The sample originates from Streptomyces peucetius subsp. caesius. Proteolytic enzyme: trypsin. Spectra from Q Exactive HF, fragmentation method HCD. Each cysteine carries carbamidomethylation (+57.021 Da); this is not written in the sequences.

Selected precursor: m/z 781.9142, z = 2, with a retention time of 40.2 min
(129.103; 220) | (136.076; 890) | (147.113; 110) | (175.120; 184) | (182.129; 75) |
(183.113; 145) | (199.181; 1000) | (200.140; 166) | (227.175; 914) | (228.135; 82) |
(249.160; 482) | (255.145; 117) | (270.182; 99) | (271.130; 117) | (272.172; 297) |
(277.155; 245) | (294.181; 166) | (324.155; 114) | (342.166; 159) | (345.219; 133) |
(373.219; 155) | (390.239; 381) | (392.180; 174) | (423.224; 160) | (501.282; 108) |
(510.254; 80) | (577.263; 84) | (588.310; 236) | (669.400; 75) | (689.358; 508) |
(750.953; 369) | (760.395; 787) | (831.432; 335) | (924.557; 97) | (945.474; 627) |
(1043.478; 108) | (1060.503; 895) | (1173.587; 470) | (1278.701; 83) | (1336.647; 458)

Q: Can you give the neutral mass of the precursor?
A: 1561.814 Da, obtained as 2 × (m/z − 1.00728).

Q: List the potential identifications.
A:
  LIYLDNAATSQTPR - 0.99

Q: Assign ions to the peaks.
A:
175.120 → y1
272.172 → y2
373.219 → y3
501.282 → y4
588.310 → y5
689.358 → y6
760.395 → y7
831.432 → y8
945.474 → y9
1060.503 → y10
1173.587 → y11
1336.647 → y12
227.175 → b2
390.239 → b3
255.145 → y2-NH3
1043.478 → y10-NH3
199.181 → a2
249.160 → int(IY-CO)
277.155 → int(IY)
392.180 → int(YLD)
136.076 → immonium Y